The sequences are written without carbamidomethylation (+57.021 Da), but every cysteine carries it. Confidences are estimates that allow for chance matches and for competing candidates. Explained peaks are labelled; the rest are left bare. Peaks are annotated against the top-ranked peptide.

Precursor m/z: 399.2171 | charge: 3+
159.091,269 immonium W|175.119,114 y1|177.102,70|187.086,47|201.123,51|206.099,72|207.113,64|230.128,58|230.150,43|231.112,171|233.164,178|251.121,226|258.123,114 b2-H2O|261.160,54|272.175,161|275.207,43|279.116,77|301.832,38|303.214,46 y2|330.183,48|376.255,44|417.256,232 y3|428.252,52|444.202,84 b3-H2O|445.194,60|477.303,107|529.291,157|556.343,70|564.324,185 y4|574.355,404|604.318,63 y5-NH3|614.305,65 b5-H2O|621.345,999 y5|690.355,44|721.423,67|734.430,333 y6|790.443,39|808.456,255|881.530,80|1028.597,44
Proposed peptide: QFWIGFNKR
Confidence: secure, 99%
Chemical formula: C58H82N16O12
Theoretical neutral mass: 1194.6298 Da
Protein: Secretory phospholipase A2 receptor (PLA2R1, Q13018)
Species: Homo sapiens
Stretches of unproven order: Q1-W3

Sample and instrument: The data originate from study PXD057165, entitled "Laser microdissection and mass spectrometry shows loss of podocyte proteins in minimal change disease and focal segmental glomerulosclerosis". Sample species: Homo sapiens. FFPE kidney sections on PEN slides, deparaffinized; glomeruli laser-microdissected; proteins extracted by heating at 98°C in Tris/zwittergent, reduced with TCEP, alkylated with iodoacetamide, digested with trypsin/LysC; label-free LC-MS/MS on Q Exactive. Sample details: material: kidney glomeruli (laser-microdissected, FFPE biopsy); clinical group: membranous nephropathy. Protein cleavage by trypsin. MS/MS acquired on Q Exactive.